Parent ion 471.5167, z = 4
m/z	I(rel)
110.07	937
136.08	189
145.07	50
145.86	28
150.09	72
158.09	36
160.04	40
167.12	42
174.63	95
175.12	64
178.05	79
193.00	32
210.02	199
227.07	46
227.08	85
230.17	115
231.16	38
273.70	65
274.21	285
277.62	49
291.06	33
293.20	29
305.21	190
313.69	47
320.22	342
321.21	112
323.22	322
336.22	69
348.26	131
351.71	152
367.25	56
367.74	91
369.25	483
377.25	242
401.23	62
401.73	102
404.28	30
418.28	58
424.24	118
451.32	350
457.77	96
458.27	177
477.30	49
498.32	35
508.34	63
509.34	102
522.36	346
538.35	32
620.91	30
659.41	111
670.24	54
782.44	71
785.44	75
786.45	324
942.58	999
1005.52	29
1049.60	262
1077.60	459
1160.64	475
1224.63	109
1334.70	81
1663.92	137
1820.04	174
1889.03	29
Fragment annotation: 110.07 Imm-H, 136.08 Imm-Y, 231.16 b(1)^2, 305.21 intact tag, 401.23 b(4)^2, 451.32 y(1), 457.77 b(5)^2, 522.36 y(2), 659.41 y(3), 1049.60 a(6), 1077.60 b(6), 1160.64 b(7)-CH4SO, 1224.63 b(7)
Ranking:
* [+304.2071]-RPQDLYM[+15.9949]HAK[+304.2071] | 99%
Intensity explained: 37%; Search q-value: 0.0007; Measured neutral mass: 1882.038 Da; Residues the ladder does not order: P2-D4

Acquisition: The protein sample was treated with trypsin for digestion. Mass spectrometer used: Orbitrap Exploris 480. The software merged each recognised isotope cluster into one peak at charge 1.